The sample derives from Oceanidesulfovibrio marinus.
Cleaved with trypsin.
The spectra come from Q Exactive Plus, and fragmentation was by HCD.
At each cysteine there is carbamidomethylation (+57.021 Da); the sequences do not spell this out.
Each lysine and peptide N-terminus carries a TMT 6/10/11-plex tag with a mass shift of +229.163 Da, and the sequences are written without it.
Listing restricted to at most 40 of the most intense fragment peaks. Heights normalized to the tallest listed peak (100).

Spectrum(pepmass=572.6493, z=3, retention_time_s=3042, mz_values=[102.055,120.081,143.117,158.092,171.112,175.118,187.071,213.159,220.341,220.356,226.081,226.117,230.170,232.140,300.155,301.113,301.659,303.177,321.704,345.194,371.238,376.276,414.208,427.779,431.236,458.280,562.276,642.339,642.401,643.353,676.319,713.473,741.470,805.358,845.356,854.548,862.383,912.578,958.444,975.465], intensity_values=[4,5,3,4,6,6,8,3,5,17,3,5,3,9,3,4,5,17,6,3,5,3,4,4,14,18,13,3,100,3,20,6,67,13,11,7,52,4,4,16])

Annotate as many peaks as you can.
mz,ion
175.118,y1
232.140,y2
303.177,y3
431.236,y4
562.276,y5
676.319,y6
805.358,y7
862.383,y8
975.465,y9
345.194,b1
458.280,b2
642.401,b4
741.470,b5
854.548,b6
158.092,y1-NH3
414.208,y4-NH3
845.356,y8-NH3
958.444,y9-NH3
713.473,a5
143.117,int AV-CO
171.112,int AV
187.071,int GE
213.159,int VL
300.155,int LGE
301.113,int GEN
102.055,Imm-E
230.170,whole tag

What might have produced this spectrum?
DLIAVLGENMQAGR
Reliability: high
Also possible: nothing close

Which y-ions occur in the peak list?
y1, y2, y3, y4, y5, y6, y7, y8 and y9.

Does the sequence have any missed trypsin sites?
No site was missed.